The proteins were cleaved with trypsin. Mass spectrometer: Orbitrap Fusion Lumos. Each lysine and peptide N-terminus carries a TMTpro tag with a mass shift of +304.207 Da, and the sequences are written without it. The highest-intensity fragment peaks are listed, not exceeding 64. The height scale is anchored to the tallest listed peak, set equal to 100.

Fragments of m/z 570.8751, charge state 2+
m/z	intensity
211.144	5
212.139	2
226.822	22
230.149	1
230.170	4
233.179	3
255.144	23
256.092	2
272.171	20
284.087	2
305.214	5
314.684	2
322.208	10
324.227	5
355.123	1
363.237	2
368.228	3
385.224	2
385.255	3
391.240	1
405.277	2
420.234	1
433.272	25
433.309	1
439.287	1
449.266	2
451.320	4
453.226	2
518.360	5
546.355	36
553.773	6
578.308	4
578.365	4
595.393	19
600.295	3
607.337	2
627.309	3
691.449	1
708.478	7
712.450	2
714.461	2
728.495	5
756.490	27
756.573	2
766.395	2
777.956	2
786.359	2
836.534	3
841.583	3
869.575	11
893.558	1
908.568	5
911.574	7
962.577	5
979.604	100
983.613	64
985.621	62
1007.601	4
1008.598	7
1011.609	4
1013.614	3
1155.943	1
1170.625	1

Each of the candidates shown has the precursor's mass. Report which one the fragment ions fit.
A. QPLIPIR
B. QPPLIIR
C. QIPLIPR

C, namely QIPLIPR. b and y ion matches: 4 for A, 2 for B and 8 for C.

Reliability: strong
Peak assignments:
255.144 → y2-NH3
272.171 → y2
305.214 → cleaved tag
324.227 → int. IPL
368.228 → y3-NH3
385.255 → y3
405.277 → a1
433.272 → b1
518.360 → a2
546.355 → b2
578.365 → y5-NH3
595.393 → y5
691.449 → y6-NH3
708.478 → y6
728.495 → a4
756.490 → b4
841.583 → a5
869.575 → b5